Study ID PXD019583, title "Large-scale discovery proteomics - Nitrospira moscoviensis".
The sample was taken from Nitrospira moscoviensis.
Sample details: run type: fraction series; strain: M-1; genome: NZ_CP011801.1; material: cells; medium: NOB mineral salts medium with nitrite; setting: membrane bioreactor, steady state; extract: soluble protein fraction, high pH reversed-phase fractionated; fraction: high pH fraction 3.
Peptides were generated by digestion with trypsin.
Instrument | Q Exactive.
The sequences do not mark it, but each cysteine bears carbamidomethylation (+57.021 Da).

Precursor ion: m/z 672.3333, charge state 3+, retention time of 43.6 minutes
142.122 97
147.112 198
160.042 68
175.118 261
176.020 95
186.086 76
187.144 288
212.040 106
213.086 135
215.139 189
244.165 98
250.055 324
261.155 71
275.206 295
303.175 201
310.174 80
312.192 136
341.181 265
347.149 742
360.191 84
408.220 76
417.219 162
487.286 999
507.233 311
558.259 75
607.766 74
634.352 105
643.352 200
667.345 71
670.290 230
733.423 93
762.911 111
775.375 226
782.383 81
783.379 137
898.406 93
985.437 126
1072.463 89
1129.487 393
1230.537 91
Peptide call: KQYTLVGQDEADMKFNK
Conf.: probable
PTMs: none
Chemical formula: C88H139N23O29S
Calculated monoisotopic mass: 2013.9830 Da
Error: -2.4 ppm
Intensity explained: 8%
Protein: Transcription elongation factor GreA (greA, A0A0K2GFI0)
Protein positions: 101-117
Measured neutral mass: 2013.978 Da
Order not shown by the fragments: K1-L5, G7-A11, D12-K14
Annotation:
- y1, 147.112
- y2, 261.155
- y3, 408.220
- y6, 782.383
- b5, 634.352
- b6, 733.423